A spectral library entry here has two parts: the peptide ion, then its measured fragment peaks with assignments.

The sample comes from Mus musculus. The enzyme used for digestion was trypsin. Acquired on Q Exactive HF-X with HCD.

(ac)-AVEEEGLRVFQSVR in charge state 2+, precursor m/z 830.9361
120.081; 80.6 "F immonium",
129.103; 100.0,
136.076; 55.5,
147.113; 19.4,
159.092; 19.6,
175.119; 65.6 "y1",
200.140; 11.8,
201.124; 15.2,
213.124; 14.3 "b2",
226.119; 16.4,
229.120; 13.7,
261.160; 12.2,
301.116; 6.4,
323.171; 5.8,
342.167; 9.5 "b3",
344.193; 5.6 "y3-NH3",
358.164; 6.2 "internal VEE",
362.204; 6.7,
414.196; 3.7,
442.276; 5.0,
471.209; 3.9 "b4",
485.282; 6.4,
489.278; 6.5 "y4",
496.780; 5.1,
531.318; 24.6 "y9^2",
586.332; 25.2,
595.835; 17.7 "y10^2",
596.346; 8.8,
641.843; 6.6,
642.341; 8.5,
660.359; 21.7 "y11^2",
687.359; 6.3,
714.394; 14.2,
715.385; 8.5,
735.410; 10.6 "y6",
746.412; 6.0,
770.370; 6.8,
799.429; 6.0,
813.452; 14.5,
822.428; 11.2 "precursor-NH3^2",
906.451; 5.5,
926.510; 6.7,
937.474; 5.8,
955.483; 6.0,
991.516; 5.5,
992.547; 8.9,
1008.508; 4.5 "b9-NH3",
1018.509; 5.1,
1044.591; 8.5 "y9-NH3",
1085.557; 6.4,
1118.570; 3.4,
1119.562; 6.6,
1173.609; 7.3,
1245.662; 4.7,
1282.661; 5.5,
1300.635; 4.7,
1301.646; 5.0,
1302.667; 8.7,
1304.650; 3.7,
1431.713; 5.0 "y12-NH3",
1458.737; 6.6,
1459.763; 4.0,
1486.751; 5.1 "b13"
Probability correct: 99%

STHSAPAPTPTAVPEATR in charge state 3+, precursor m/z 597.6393
129.102; 19.6,
171.113; 21.0 "internal AV",
175.119; 17.9 "y1",
181.097; 15.3 "internal PT-H2O",
187.144; 12.5,
199.108; 16.8 "internal PT",
215.188; 4.0,
225.099; 4.2 "internal HS",
252.134; 11.2 "internal APT-H2O",
270.145; 13.0 "internal APT",
286.119; 8.1,
287.153; 15.6 "y5^2",
314.113; 10.0,
326.146; 8.8 "b3",
341.219; 8.1,
347.205; 8.7 "y3",
369.214; 7.7 "internal PTAV",
375.183; 6.9 "b8^2",
413.178; 11.5 "b4",
466.203; 19.8 "b5-H2O",
471.257; 13.0 "y9^2",
484.214; 23.0 "b5",
565.265; 43.7,
566.280; 69.5,
573.299; 100.0 "y5",
632.294; 4.7,
634.294; 7.3 "b7-H2O",
652.305; 39.0 "b7",
672.367; 22.3 "y6",
728.342; 5.8,
743.405; 24.0 "y7",
763.861; 5.9,
789.377; 4.1,
832.395; 11.4 "b9-H2O",
844.453; 19.4 "y8",
850.405; 15.4 "b9",
851.401; 15.7 "b9 iso1",
854.437; 10.3,
922.364; 3.4,
923.506; 7.8,
941.505; 35.4 "y9",
1024.525; 1.4,
1030.486; 1.4 "b11-H2O",
1042.541; 2.8,
1052.533; 2.8,
1101.523; 1.3 "b12-H2O",
1119.535; 2.7 "b12",
1120.531; 2.8 "b12 iso1",
1155.466; 1.3,
1218.619; 1.1 "b13"
Probability correct: 99%